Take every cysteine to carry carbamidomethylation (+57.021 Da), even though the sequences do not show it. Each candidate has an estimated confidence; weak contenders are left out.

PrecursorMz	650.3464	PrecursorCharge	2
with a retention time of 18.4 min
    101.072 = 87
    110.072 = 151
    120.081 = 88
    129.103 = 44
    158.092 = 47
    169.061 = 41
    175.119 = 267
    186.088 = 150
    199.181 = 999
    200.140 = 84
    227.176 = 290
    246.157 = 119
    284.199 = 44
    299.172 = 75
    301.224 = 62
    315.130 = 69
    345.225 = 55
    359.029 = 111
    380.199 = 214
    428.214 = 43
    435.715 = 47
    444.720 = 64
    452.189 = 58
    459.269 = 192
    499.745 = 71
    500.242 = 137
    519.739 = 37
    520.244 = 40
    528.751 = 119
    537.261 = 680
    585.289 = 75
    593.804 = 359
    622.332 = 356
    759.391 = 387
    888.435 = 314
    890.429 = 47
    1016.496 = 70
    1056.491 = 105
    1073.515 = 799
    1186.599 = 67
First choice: IIGQEHYNVAR
Probability correct: 0.99
Elemental formula: C57H90N18O17 | Calculated monoisotopic mass: 1298.6731 Da | Share of listed intensity explained: 92% | Measured neutral mass: 1298.678 Da
Fragment assignments:
101.072 → immonium Q
110.072 → immonium H
158.092 → y1-NH3
175.119 → y1
186.088 → internal GQ
199.181 → a2
227.176 → b2
246.157 → y2
284.199 → b3
299.172 → internal IGQ
315.130 → internal GQE
345.225 → y3
380.199 → y6²⁺
428.214 → internal IGQE
435.715 → y7-H2O²⁺
444.720 → y7²⁺
452.189 → internal GQEH
459.269 → y4
499.745 → y8-H2O²⁺
500.242 → y8-NH3²⁺
528.751 → y9-NH3²⁺
537.261 → y9²⁺
585.289 → y10-NH3²⁺
593.804 → y10²⁺
622.332 → y5
759.391 → y6
888.435 → y7
1016.496 → y8
1056.491 → y9-NH3
1073.515 → y9
1186.599 → y10

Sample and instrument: Conditions of this sample: material: dried whole insect powder. Enzyme used for proteolysis: trypsin. Spectrometer: Q Exactive HF.